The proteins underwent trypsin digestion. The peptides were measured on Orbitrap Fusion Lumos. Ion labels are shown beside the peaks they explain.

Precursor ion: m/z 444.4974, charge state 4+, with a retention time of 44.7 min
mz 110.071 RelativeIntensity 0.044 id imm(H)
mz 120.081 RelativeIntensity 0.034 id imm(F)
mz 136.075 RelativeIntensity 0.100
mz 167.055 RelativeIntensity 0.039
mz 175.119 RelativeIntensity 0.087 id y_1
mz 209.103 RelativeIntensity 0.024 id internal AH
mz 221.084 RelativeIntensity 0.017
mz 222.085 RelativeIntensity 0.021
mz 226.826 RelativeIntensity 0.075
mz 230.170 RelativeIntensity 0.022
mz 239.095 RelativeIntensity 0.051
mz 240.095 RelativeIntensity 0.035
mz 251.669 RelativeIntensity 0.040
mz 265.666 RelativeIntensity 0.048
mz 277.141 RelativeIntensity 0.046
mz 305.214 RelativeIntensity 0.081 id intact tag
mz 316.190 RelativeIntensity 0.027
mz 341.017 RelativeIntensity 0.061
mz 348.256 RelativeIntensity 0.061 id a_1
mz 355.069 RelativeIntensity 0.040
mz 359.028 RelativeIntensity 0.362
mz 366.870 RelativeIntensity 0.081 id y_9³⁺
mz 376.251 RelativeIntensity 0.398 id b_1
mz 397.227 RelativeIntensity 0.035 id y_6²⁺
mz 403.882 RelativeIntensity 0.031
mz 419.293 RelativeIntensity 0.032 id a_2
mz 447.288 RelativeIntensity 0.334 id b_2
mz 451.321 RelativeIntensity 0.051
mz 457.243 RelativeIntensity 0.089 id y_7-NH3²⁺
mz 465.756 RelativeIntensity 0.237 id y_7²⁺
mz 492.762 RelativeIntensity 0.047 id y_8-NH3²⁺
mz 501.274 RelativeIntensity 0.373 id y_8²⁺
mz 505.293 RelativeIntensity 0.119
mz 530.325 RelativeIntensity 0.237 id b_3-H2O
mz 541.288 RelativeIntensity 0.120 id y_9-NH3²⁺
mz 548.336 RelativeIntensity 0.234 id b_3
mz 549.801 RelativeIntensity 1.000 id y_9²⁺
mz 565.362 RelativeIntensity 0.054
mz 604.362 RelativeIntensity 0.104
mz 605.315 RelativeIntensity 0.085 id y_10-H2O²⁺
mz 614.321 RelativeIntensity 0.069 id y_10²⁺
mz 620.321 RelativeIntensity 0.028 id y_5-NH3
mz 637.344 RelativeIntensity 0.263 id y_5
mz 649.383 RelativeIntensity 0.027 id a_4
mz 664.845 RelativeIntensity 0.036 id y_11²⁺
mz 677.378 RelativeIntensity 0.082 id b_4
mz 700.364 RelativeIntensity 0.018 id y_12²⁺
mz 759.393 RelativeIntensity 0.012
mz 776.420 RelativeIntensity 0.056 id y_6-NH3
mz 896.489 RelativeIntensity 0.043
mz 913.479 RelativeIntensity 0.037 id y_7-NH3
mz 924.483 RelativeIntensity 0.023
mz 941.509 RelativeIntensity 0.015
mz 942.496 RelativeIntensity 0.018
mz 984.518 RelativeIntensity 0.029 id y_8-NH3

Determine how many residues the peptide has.
Its length is 13 residues.

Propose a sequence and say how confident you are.
[TMTpro]-AATEPAHRPAFFR
Confidence: confident, 99%
Not ruled out: nothing close

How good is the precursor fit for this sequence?
Calculation gives m/z 444.4973, hence an error of +0.3 ppm.

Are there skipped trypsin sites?
No.

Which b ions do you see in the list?
b1, b2, b3 and b4.